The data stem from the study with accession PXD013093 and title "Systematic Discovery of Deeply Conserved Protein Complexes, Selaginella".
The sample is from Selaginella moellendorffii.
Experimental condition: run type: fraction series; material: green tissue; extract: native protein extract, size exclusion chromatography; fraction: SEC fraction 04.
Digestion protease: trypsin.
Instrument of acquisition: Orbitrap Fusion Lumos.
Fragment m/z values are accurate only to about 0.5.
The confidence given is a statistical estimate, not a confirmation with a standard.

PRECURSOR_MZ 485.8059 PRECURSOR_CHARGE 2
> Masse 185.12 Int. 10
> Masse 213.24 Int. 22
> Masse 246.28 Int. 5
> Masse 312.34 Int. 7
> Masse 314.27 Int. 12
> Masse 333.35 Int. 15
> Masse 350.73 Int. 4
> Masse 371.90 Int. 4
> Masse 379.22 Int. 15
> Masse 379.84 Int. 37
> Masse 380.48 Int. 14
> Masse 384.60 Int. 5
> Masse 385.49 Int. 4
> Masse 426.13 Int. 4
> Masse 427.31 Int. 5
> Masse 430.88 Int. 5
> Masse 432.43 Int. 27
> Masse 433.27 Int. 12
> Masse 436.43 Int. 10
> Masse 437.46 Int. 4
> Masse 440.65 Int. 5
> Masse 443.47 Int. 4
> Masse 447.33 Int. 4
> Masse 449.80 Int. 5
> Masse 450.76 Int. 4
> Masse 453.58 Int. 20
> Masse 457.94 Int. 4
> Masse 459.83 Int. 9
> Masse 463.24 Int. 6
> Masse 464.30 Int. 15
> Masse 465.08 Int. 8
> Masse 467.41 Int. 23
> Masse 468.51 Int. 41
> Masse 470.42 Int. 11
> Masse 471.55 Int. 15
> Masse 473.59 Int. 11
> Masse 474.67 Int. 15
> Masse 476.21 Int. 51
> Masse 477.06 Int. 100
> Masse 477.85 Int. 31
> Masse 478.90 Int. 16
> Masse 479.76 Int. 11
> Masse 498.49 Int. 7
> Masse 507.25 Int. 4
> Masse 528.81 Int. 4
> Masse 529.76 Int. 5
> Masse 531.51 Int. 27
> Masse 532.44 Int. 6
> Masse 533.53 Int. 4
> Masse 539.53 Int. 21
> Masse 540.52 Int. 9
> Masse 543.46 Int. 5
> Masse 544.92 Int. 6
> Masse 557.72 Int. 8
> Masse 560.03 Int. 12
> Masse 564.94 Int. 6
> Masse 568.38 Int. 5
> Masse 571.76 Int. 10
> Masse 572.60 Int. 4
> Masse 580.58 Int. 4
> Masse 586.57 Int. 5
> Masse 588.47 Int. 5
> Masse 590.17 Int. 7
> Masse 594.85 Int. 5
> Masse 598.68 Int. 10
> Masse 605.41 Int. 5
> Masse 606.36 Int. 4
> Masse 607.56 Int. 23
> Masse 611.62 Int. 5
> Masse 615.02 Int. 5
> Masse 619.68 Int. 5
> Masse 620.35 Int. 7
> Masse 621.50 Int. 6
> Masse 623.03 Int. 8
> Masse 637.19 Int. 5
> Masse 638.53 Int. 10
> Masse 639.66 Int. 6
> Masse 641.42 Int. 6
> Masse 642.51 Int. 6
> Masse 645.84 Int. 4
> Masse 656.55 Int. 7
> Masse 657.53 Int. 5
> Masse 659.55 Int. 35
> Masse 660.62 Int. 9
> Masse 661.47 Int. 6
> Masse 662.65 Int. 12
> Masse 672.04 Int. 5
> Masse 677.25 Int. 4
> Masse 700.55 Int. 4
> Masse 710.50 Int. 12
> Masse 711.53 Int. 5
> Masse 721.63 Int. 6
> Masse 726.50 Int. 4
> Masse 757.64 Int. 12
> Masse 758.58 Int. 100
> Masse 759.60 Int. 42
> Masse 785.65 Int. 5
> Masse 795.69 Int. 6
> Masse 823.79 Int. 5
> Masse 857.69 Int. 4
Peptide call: IVVQVVSAR
Conf.: firm
Chemical formula: C43H79N13O12 | Mass error: +0.1 ppm | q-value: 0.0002 | Organism: Selaginella moellendorffii | Stretches of unproven order: A8-R9
Explained peaks: b2 at 213.24 | y2 at 246.28 | b3 at 312.34 | y3 at 333.35 | y7++ at 379.84 | y4 at 432.43 | precursor-H2O++ at 477.06 | y5 at 531.51 | y5 isotope at 532.44 | b5 at 539.53 | b5 isotope at 540.52 | b6 at 638.53 | y6-NH3 at 642.51 | y6 at 659.55 | y6 isotope at 660.62 | y7 at 758.58 | y7 isotope at 759.60 | y8 at 857.69